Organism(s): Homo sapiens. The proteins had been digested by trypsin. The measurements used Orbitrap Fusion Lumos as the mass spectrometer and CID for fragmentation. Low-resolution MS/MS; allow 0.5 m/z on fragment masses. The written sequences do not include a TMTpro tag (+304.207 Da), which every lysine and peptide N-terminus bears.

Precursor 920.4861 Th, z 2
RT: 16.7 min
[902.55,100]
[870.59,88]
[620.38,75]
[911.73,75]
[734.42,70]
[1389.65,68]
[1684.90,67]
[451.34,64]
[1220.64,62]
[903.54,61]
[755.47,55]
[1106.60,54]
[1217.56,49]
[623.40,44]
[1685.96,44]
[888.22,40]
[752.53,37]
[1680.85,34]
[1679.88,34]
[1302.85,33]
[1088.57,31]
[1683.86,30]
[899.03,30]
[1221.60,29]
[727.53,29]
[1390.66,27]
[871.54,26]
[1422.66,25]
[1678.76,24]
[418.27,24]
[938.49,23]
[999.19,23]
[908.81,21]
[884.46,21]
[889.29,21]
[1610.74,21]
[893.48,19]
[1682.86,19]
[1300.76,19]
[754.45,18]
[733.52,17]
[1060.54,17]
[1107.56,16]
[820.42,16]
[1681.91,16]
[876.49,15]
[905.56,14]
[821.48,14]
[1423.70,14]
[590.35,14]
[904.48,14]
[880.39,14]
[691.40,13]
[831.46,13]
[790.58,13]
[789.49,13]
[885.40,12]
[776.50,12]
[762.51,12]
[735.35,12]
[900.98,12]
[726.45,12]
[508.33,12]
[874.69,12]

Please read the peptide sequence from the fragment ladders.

Precursor at m/z 920.4861 and 2+, hence neutral mass 1838.958 Da.

Series: y; read from: C-terminus; start: water plus a proton (19.018):
y1 451.34: +432.32 = K(+304.21)
y3 623.40: +172.06 = a gap that may be A + T, or D + G (this step gives no order)
y4 752.53: +129.13 = E
y5 938.49: +185.96 = W
y7 1106.60: +168.11 = a gap that may be A + P (this step gives no order)
y8 1220.64: +114.04 = N
y10 1422.66: +202.02 = a gap that may be A + M, or C + V, or D + S, or T + T (this step gives no order)
Remaining mass between the last y ion and MH+: 417.30 = L/I with the terminal +304.21

The b series is read from the N-terminus and starts from a proton (1.007):
b1 418.27: +417.26 = L/I with the terminal +304.21
b3 620.38: +202.11 = a gap that may be A + M, or C + V, or D + S, or T + T (this step gives no order)
b4 734.42: +114.04 = N
b5 831.46: +97.04 = P
b6 902.55: +71.09 = A
b7 1088.57: +186.02 = W
b8 1217.56: +128.99 = E
b10 1389.65: +172.09 = a gap that may be A + T, or D + G (this step gives no order)
Final b -> MH+ less water: 432.30 = K(+304.21)

Partial sequence: L[gap 202.11]NPAWE[gap 172.09]K. L is written for L/I.

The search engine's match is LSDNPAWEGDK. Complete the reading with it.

202.11 = SD (calculated 202.059)
172.09 = GD (calculated 172.048)
The whole peptide comes to 1838.966 Da, against 1838.958 measured.

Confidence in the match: confident
Peak annotations: y1 = 451.34 | y3 = 623.40 | y4 = 752.53 | y5 = 938.49 | y7 = 1106.60 | y8 = 1220.64 | y10 = 1422.66 | b1 = 418.27 | b3 = 620.38 | b4 = 734.42 | b5 = 831.46 | b6 = 902.55 | b7 = 1088.57 | b8 = 1217.56 | b10 = 1389.65 | b6-H2O = 884.46 | prec-H2O++ = 911.73 | b4 isotope = 735.35 | b6-H2O isotope = 885.40 | b6 isotope = 903.54 | y7 isotope = 1107.56 | y8 isotope = 1221.60 | b10 isotope = 1390.66 | y10 isotope = 1423.70